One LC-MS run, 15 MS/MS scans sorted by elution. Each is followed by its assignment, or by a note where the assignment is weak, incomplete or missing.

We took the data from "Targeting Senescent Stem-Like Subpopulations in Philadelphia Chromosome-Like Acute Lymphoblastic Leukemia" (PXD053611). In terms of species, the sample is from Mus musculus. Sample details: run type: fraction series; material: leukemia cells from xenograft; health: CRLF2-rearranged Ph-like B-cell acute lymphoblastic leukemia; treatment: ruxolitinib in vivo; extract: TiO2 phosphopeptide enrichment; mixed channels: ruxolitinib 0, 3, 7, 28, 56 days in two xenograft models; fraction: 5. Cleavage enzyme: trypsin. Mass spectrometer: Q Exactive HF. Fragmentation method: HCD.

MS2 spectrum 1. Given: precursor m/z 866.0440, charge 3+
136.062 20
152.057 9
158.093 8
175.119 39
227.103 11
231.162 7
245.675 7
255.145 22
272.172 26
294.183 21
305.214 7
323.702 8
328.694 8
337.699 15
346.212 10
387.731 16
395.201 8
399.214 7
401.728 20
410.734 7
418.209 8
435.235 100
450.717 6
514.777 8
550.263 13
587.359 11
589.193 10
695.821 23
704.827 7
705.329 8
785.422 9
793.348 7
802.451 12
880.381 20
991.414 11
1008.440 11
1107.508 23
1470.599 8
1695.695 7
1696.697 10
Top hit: [TMTpro]-RGS[Phospho]SQPESC[Carbamidomethyl]DVQSNEDYPR via the M+1 peak
Confidence: very likely
Alternative assignments: none
Bonds covered: 10 of 18
Marked peaks:
y3	435.235
y1	175.119
y2	272.172
y9	1107.508
b10-H3PO4++	695.821
y2-NH3	255.145
b3-H3PO4++	294.183
b5-H3PO4++	401.728
y7	880.381
b4-H3PO4++	337.699
y4	550.263
b5-H3PO4	802.451
internal PE	227.103
b3-H3PO4	587.359
y8-NH3	991.414
y8	1008.440
y14 isotope	1696.697
internal PESC[Carbamidomethyl]D	589.193
y1-NH3	158.093
b7-H3PO4++	514.777
b10-H2O	1470.599
y3-NH3	418.209
y14	1695.695
b1++	231.162
tag ion	305.214
y6	793.348
b5++	450.717

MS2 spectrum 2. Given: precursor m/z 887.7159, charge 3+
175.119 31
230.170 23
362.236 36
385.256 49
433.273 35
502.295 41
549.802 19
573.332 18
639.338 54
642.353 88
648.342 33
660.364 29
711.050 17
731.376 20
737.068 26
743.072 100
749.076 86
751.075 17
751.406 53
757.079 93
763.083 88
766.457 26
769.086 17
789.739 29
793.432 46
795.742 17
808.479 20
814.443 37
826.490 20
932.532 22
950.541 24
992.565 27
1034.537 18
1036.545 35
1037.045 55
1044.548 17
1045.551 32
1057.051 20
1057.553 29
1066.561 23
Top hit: [TMTpro]-GAS[Phospho]ASPQGRQS[Phospho]PS[Phospho]PS[Phospho]TRPIR
Confidence: toss-up
Alternative assignments: [TMTpro]-GAS[Phospho]ASPQGRQS[Phospho]PS[Phospho]PST[Phospho]RPIR [long shot]
The fragments leave the site open.
Marked peaks (top candidate):
y3	385.256
b3-H3PO4	502.295
b1	362.236
b2	433.273
y1	175.119
b5-H3PO4	660.364
y7-H3PO4	808.479
b9-H3PO4++	549.802
b4-H3PO4	573.332

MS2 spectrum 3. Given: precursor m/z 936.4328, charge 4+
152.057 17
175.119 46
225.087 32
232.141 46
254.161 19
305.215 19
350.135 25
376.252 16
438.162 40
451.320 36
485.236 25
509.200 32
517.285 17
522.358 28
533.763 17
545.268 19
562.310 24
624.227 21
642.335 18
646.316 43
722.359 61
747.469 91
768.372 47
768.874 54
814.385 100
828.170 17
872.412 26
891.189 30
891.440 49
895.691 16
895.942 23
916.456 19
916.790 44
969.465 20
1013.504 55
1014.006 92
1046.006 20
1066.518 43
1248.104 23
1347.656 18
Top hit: [TMTpro]-AVEEQGDDQDS[Phospho]EK[TMTpro]S[Phospho]K[TMTpro]PAGS[Phospho]DGERR
Confidence: long shot
Alternative assignments: none
Marked peaks:
y1	175.119
tag ion	305.215
y4	517.285
b1	376.252

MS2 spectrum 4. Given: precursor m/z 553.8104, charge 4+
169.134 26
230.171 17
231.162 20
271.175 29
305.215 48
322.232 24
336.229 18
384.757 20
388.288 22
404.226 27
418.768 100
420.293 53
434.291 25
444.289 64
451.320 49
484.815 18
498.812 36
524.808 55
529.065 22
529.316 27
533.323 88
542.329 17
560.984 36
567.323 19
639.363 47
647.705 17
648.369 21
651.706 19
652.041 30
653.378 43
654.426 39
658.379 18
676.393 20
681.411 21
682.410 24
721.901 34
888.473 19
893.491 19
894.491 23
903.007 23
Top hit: [TMTpro]-RPLPVES[Phospho]PDTQRK[TMTpro] via the M+1 peak
Confidence: very likely
Alternative assignments: none
Bonds covered: 8 of 12
Marked peaks:
y4++	418.768
b7-H3PO4++	533.323
y6++	524.808
y1	451.320
tag ion	305.215
b9-H3PO4++	639.363
b3-NH3	654.426
b6++	498.812
y10-H3PO4++	721.901
b2-NH3++	271.175
p-H3PO4++++ isotope	529.316
b5++	434.291
p-H3PO4++++	529.065
b4++	384.757
b1++	231.162
b3++	336.229

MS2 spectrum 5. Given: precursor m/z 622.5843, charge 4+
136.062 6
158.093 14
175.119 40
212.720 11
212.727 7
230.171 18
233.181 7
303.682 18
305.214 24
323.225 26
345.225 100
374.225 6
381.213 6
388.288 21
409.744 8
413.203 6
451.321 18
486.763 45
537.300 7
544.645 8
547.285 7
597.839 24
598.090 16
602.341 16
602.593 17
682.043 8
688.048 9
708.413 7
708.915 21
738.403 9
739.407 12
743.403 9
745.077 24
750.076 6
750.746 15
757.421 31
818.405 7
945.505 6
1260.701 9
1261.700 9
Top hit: [TMTpro]-REGQAGS[Phospho]PEK[TMTpro]PLSDLGR via the M+2 peak
Confidence: very likely
Alternative assignments: none
Bonds covered: 5 of 16
Marked peaks:
y3	345.225
b7-H3PO4++	486.763
y1	175.119
y7	757.421
tag ion	305.214
y10++ isotope	708.915
y1-NH3	158.093
y7-H2O	739.407
y5	547.285
y10++	708.413
internal PLSD	413.203

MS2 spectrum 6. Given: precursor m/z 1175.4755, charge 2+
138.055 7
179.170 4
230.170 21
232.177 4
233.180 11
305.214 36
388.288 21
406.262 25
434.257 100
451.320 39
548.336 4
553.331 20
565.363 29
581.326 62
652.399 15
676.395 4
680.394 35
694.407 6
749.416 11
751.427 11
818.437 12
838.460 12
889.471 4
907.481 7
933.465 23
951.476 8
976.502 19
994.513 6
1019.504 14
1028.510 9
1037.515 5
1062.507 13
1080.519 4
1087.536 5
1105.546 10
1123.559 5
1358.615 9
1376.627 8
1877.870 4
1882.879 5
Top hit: [TMTpro]-EFVS[Phospho]S[Phospho]DESS[Phospho]SGENK[TMTpro]
Confidence: toss-up
Alternative assignments: [TMTpro]-EFVS[Phospho]SDES[Phospho]S[Phospho]SGENK[TMTpro] [long shot]; [TMTpro]-EFVSS[Phospho]DES[Phospho]S[Phospho]SGENK[TMTpro] [long shot]; [TMTpro]-EFVS[Phospho]S[Phospho]DES[Phospho]SSGENK[TMTpro] [long shot]
The fragments leave the site open.
Marked peaks (top candidate):
b1	434.257
b2	581.326
y1	451.320
tag ion	305.214
b3	680.394
y2	565.363
a1	406.262
a2	553.331
a3	652.399
y5	838.460
y4	751.427
b4-H3PO4	749.416
y6-H3PO4	907.481
y7-H3PO4	994.513
y3	694.407
y8-H3PO4	1123.559
y2-NH3	548.336
y3-H2O	676.395

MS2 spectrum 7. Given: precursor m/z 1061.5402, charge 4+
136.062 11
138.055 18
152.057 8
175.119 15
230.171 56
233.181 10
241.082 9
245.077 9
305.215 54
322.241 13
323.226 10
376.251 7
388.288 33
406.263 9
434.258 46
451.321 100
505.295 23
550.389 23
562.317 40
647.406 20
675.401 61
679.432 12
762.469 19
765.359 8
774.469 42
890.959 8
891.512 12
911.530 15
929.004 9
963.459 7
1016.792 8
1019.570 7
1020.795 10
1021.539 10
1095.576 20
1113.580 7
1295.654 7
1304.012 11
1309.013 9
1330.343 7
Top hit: [TMTpro]-EAGIVHS[Phospho]DAEK[TMTpro]EQEEEEQK[TMTpro]QEM[Oxidation]EVK[TMTpro] via the M+1 peak
Confidence: very likely
Alternative assignments: none
Bonds covered: 9 of 24
Marked peaks:
y1	451.321
b4	675.401
tag ion	305.215
b1	434.258
b5	774.469
b3	562.317
y2	550.389
b2	505.295
b8-H3PO4	1095.576
a4	647.406
y4-CH4SO	762.469
b6	911.530
y3	679.432
y5-CH4SO	891.512
a1	406.263
b12-H3PO4++	929.004
b10-H3PO4	1295.654
y6-CH4SO	1019.570

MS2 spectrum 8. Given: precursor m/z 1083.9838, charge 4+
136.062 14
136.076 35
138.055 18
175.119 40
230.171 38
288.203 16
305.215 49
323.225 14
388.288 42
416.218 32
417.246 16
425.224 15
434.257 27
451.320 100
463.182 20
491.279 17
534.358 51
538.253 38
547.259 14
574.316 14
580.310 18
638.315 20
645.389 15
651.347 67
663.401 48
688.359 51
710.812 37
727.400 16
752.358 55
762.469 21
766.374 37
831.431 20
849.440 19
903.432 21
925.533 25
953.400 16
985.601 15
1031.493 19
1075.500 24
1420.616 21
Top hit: [TMTpro]-GRESDEDT[Phospho]EDAS[Phospho]ETDLAK[TMTpro]HDEEDYVEM[Oxidation]K[TMTpro] via the M+1 peak
Confidence: long shot
Alternative assignments: [TMTpro]-GRES[Phospho]DEDTEDAS[Phospho]ETDLAK[TMTpro]HDEEDYVEM[Oxidation]K[TMTpro] via the M+1 peak [long shot]; [TMTpro]-GRESDEDT[Phospho]EDASET[Phospho]DLAK[TMTpro]HDEEDYVEM[Oxidation]K[TMTpro] via the M+1 peak [long shot]; [TMTpro]-GRES[Phospho]DEDTEDASET[Phospho]DLAK[TMTpro]HDEEDYVEM[Oxidation]K[TMTpro] via the M+1 peak [long shot]
The fragments leave the site open.
Marked peaks (top candidate):
y1	451.320
y2-CH4SO	534.358
tag ion	305.215
y3-CH4SO	663.401
b7-H2O++	538.253
b10-H3PO4++	710.812
immonium Y	136.076
b5-H2O++	416.218
y5-CH4SO	925.533
b7-H2O	1075.500
b10-H3PO4	1420.616
y4-CH4SO	762.469
b5-H2O	831.431
b5	849.440
y3	727.400
b5++	425.224
b7++	547.259

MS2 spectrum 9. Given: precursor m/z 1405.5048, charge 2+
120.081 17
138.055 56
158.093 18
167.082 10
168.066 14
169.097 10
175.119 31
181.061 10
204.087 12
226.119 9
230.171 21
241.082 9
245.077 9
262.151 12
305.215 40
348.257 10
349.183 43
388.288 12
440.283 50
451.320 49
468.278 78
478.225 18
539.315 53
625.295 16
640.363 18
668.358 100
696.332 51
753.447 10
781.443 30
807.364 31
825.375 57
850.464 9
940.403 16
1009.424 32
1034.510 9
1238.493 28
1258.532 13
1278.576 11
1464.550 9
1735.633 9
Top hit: [TMTpro]-YAEIS[Phospho]S[Phospho]DEDNDS[Phospho]DEAFESSR
Confidence: very likely
Alternative assignments: none
Bonds covered: 12 of 19
Marked peaks:
b3	668.358
b1	468.278
y7	825.375
b2	539.315
y6	696.332
a1	440.283
y3	349.183
tag ion	305.215
y9-H3PO4	1009.424
y7-H2O	807.364
y1	175.119
b4	781.443
y11-H3PO4	1238.493
y4	478.225
y1-NH3	158.093
a3	640.363
immonium F	120.081
y5	625.295
y8	940.403
y2	262.151
a4	753.447
b5-H3PO4	850.464
internal DE	245.077

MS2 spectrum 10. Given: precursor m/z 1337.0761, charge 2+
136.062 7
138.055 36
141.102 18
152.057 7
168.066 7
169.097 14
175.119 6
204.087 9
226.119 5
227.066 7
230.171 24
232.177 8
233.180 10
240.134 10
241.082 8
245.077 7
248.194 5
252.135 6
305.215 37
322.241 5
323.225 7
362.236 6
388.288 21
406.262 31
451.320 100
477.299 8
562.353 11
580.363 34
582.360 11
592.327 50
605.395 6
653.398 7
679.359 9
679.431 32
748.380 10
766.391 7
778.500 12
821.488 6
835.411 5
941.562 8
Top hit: [TMTpro]-TADSSS[Phospho]S[Phospho]EDEEEYVVEK[TMTpro] via the M+1 peak
Confidence: very likely
Alternative assignments: [TMTpro]-TADSS[Phospho]SS[Phospho]EDEEEYVVEK[TMTpro] via the M+1 peak [long shot]
The fragments leave the site open.
Bonds covered: 10 of 16
Marked peaks (top candidate):
y1	451.320
b3	592.327
tag ion	305.215
y2	580.363
y3	679.431
b1	406.262
y4	778.500
y2-H2O	562.353
b5-H2O	748.380
b4	679.359
y5	941.562
b2	477.299
internal ED	245.077
b5	766.391
internal ED-H2O	227.066
b6-H3PO4	835.411

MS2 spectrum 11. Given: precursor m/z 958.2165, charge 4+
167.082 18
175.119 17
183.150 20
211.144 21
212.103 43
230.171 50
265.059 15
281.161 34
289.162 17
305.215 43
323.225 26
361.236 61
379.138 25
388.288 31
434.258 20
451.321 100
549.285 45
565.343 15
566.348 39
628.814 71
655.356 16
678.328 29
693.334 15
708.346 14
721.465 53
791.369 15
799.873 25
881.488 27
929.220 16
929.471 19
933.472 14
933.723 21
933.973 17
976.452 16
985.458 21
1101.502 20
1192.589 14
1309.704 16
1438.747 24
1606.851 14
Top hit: [TMTpro]-EDEIRGHDEGSS[Phospho]LEEPLIESSEVADNRK[TMTpro] via the M+1 peak
Confidence: toss-up
Alternative assignments: [TMTpro]-EDEIRGHDEGS[Phospho]SLEEPLIESSEVADNRK[TMTpro] via the M+1 peak [long shot]
The fragments leave the site open.
Marked peaks (top candidate):
y1	451.321
b8++	628.814
y3++	361.236
y3	721.465
b2	549.285
tag ion	305.215
b3	678.328
y13++	881.488
b12-H3PO4++	799.873
y10	1438.747
p-H3PO4++++ isotope	933.723
b15-H3PO4++	985.458
internal PL	211.144
internal PL-CO	183.150
b1	434.258
p-H3PO4++++ 2nd isotope	933.973
y9	1309.704
y9++	655.356
b9++	693.334
p-H3PO4++++	933.472

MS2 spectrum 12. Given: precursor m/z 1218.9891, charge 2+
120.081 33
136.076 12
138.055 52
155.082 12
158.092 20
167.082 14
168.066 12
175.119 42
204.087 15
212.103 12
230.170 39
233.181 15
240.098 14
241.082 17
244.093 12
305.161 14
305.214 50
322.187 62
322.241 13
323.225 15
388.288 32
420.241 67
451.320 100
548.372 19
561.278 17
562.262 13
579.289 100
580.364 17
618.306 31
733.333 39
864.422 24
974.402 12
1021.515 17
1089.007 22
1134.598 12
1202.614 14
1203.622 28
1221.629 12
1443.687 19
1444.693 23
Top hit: [TMTpro]-DM[Oxidation]DDGS[Phospho]DS[Phospho]LGVGLDQEFR via the M+1 peak
Confidence: very likely
Alternative assignments: none
Bonds covered: 5 of 17
Marked peaks:
y4	579.289
b1	420.241
y2	322.187
tag ion	305.214
y1	175.119
b4-CH4SO	733.333
immonium F	120.081
b3-CH4SO	618.306
y11-H3PO4 isotope	1203.622
y7	864.422
y1-NH3	158.092
y4-H2O	561.278
y2-NH3	305.161
y11-H3PO4	1202.614
y4-NH3	562.262

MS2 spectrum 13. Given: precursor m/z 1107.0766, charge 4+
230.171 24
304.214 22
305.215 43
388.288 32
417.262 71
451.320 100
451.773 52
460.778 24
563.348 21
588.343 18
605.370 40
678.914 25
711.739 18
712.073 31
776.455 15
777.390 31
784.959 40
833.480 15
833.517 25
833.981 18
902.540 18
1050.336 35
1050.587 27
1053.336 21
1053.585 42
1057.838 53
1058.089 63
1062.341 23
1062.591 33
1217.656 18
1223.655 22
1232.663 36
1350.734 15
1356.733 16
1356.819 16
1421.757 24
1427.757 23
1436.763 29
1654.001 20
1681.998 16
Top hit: [TMTpro]-GSRPPLILQSQSLPC[Carbamidomethyl]SS[Phospho]PRDVPPDILLDS[Phospho]PERK[TMTpro] via the M+2 peak
Confidence: likely
Alternative assignments: [TMTpro]-GSRPPLILQSQSLPC[Carbamidomethyl]S[Phospho]SPRDVPPDILLDS[Phospho]PERK[TMTpro] via the M+2 peak [long shot]
The fragments leave the site open.
Marked peaks (top candidate):
y1	451.320
y4++	417.262
y5-H3PO4++	451.773
tag ion	305.215
b12++	784.959
b3	605.370
y4	833.517
y9-H3PO4++	678.914
y2++	304.214
a13	1654.001
y12-H3PO4++ isotope	833.981
y5-H3PO4	902.540
b3-NH3	588.343
y9-H3PO4	1356.819
b13	1681.998
y12-H3PO4++	833.480

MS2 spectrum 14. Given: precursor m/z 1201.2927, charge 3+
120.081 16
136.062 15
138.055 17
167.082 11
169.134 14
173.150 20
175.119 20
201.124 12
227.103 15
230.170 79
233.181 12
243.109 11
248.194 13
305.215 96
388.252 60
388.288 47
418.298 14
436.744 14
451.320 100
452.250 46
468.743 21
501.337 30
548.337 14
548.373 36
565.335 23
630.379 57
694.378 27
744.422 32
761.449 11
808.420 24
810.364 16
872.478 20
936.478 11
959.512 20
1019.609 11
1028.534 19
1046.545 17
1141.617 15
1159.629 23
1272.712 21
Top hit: [TMTpro]-M[Oxidation]LENQS[Phospho]SLLSGSSGIFK[TMTpro]K[TMTpro]DSAS[Phospho]II via the M+1 peak
Confidence: long shot
Alternative assignments: [TMTpro]-M[Oxidation]LENQS[Phospho]SLLSGSSGIFK[TMTpro]K[TMTpro]DS[Phospho]ASII via the M+1 peak [long shot]; [TMTpro]-M[Oxidation]LENQSS[Phospho]LLSGSSGIFK[TMTpro]K[TMTpro]DSAS[Phospho]II via the M+1 peak [long shot]; [TMTpro]-M[Oxidation]LENQSS[Phospho]LLSGSSGIFK[TMTpro]K[TMTpro]DS[Phospho]ASII via the M+1 peak [long shot]
The fragments leave the site open.
Marked peaks (top candidate):
tag ion	305.215
b3-CH4SO	630.379
b1	452.250
b4-CH4SO	744.422
b2-CH4SO	501.337
b3	694.378
b4	808.420
b2	565.335
b5-CH4SO	872.478
immonium F	120.081
y7-H3PO4	1019.609
b5	936.478

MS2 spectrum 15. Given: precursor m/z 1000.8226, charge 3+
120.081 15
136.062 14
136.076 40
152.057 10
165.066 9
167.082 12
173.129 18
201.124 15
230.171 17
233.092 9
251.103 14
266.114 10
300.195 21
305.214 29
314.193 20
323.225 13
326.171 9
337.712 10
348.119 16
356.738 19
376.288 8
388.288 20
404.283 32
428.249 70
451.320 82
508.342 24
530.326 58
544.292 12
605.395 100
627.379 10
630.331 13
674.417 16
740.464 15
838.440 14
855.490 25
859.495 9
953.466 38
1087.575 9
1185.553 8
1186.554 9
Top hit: [TMTpro]-VGS[Phospho]PLDYSLVDLPSTNGQS[Phospho]PGK[TMTpro] via the M+1 peak
Confidence: very likely
Alternative assignments: none
Bonds covered: 6 of 21
Marked peaks:
y3	605.395
y1	451.320
b3-H3PO4	530.326
immonium Y	136.076
b6	953.466
b1	404.283
tag ion	305.214
b6-H3PO4	855.490
y2	508.342
internal SL-CO	173.129
y4-H3PO4	674.417
internal SL	201.124
b5-H3PO4	740.464
b5	838.440
internal YS	251.103
y4-H3PO4++	337.712
b4-H3PO4	627.379
internal PLD	326.171
internal YS-H2O	233.092
y6-H3PO4	859.495
b8-H2O isotope	1186.554
a1	376.288
b8-H2O	1185.553